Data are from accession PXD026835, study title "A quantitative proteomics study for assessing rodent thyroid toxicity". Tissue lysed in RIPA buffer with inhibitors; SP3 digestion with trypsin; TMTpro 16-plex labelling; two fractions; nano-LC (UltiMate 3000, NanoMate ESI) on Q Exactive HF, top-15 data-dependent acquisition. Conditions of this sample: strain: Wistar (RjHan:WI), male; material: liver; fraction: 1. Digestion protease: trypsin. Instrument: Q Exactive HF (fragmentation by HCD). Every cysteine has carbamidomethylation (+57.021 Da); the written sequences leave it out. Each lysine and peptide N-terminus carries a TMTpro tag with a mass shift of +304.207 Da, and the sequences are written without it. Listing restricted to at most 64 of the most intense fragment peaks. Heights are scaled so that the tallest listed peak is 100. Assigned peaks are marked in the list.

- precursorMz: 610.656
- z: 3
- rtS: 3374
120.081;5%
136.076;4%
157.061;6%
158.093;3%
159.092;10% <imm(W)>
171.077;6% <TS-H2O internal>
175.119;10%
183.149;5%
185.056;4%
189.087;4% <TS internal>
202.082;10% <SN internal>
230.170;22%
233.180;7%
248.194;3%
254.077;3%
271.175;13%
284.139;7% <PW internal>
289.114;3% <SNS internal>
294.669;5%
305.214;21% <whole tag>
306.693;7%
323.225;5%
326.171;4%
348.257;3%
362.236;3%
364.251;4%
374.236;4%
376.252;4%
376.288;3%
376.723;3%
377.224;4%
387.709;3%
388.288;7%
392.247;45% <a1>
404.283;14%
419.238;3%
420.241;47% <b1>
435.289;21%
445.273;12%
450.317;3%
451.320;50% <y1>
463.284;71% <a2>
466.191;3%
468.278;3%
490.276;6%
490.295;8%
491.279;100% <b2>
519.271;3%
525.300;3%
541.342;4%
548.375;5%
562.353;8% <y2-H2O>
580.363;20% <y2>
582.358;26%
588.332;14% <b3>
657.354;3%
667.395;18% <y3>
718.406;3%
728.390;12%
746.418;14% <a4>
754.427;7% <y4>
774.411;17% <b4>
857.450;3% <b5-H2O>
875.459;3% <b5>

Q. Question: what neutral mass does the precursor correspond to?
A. First m/z − 1.00728, then × 3: 1828.946 Da.

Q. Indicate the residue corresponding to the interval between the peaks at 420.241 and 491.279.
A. Measured gap 71.038 versus residue mass 71.037: a match to alanine (A).

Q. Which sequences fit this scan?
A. DAPWTSNSSEK
Posterior probability: 0.99
Runners-up: nothing close

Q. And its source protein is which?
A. Vigilin (Hdlbp, Q9Z1A6), residues 1230 to 1240.